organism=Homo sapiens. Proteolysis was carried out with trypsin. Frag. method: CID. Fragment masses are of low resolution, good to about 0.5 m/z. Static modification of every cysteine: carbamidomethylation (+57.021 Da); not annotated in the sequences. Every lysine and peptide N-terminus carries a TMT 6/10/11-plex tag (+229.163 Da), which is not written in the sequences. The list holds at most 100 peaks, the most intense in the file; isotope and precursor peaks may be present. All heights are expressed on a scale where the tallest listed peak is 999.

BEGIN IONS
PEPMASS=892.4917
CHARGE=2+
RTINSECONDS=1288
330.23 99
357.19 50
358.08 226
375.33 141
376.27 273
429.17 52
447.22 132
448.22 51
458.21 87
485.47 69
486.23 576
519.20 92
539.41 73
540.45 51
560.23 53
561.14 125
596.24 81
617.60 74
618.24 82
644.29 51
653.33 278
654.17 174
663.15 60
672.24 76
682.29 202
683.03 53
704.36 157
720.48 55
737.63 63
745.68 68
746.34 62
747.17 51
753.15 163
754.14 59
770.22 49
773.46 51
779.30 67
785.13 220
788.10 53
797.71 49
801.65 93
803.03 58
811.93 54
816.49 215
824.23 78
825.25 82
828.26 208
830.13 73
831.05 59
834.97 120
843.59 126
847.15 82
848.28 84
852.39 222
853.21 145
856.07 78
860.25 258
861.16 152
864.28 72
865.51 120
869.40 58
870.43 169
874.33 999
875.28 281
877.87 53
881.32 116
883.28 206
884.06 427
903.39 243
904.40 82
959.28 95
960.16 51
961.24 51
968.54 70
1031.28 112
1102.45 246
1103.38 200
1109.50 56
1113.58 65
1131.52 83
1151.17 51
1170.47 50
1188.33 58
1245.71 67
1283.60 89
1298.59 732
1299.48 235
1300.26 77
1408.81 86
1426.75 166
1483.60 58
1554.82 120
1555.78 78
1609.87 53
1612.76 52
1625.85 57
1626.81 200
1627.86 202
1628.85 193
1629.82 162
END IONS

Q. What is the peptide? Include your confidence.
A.
1. QQPVAQSYGGYK (0.99)

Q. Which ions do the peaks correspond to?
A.
a1 330.23
b1 358.08
y1 376.27
a2 458.21
b2 486.23
y2 539.41
y3 596.24
y4 653.33
b4 682.29
b5 753.15
b5+i 754.14
y5 816.49
b6-17 864.28
b6 881.32
parent-18^2 883.28
y6 903.39
y6+i 904.40
b7 968.54
y7 1031.28
y8 1102.45
y8+i 1103.38
b8-18 1113.58
b8 1131.52
b9-18 1170.47
b10 1245.71
y10 1298.59
y10+i 1299.48
b11 or y11-18 1408.81
y11 1426.75

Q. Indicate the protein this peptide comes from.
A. LIM and SH3 domain protein 1 (LASP1, Q14847), residues 176 to 187.

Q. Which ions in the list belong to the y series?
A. y1, y2, y3, y4, y5, y6, y7, y8, y10 and y11.

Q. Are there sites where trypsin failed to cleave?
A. None.

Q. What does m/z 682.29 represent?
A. The annotation at m/z 682.29 is b4, which stands for the first 4 residues (QQPV), charge 1+.